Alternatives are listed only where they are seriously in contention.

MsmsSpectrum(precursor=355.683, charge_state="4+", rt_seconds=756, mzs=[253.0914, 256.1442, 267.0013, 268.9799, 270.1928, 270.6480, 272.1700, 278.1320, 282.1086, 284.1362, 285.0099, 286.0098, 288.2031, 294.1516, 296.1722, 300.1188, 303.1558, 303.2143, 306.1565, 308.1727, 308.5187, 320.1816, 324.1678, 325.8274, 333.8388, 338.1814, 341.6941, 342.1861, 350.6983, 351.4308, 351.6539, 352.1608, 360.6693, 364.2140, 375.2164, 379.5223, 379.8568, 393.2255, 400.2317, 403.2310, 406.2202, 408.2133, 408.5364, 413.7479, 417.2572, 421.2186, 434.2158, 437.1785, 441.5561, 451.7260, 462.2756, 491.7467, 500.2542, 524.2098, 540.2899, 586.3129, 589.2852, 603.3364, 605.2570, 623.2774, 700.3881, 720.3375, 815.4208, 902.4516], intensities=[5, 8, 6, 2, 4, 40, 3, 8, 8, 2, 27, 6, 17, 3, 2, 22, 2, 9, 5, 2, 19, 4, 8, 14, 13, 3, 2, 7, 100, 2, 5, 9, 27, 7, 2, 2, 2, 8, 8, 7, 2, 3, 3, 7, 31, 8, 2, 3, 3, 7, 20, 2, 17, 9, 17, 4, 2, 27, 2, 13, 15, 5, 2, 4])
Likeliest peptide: PVSHPSDPWNKR (confident, 99%)
Modifications: none; Share of listed intensity explained: 56%; Bonds covered: 10 of 11; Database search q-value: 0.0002; Organism: Myxococcus xanthus; Measured neutral mass: 1418.703 Da; Cleavage: one end was not made by the enzyme
Fragment assignments: {"282.1086": "int. PSD-H2O", "294.1516": "b6-H2O^2+", "300.1188": "int. PSD", "303.1558": "b6^2+", "303.2143": "y2", "306.1565": "int. VSH-H2O", "324.1678": "int. VSH", "333.8388": "y8^3+", "342.1861": "y5-NH3^2+", "350.6983": "y5^2+", "351.4308": "p-NH3^4+", "360.6693": "b7^2+", "379.5223": "y9^3+", "379.8568": "y9^3+ isotope", "393.2255": "a4", "400.2317": "y3-NH3", "408.2133": "y6^2+", "408.5364": "y10^3+", "417.2572": "y3", "421.2186": "b4", "437.1785": "int. HPSD", "441.5561": "y11^3+", "451.7260": "y7^2+", "491.7467": "y8-NH3^2+", "500.2542": "y8^2+", "586.3129": "y4-NH3", "603.3364": "y4", "700.3881": "y5", "720.3375": "b7", "815.4208": "y6", "902.4516": "y7"}

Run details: The sample derives from Myxococcus xanthus DK 1622. Protease for the digest: trypsin. Measured on Orbitrap Exploris 480 (HCD).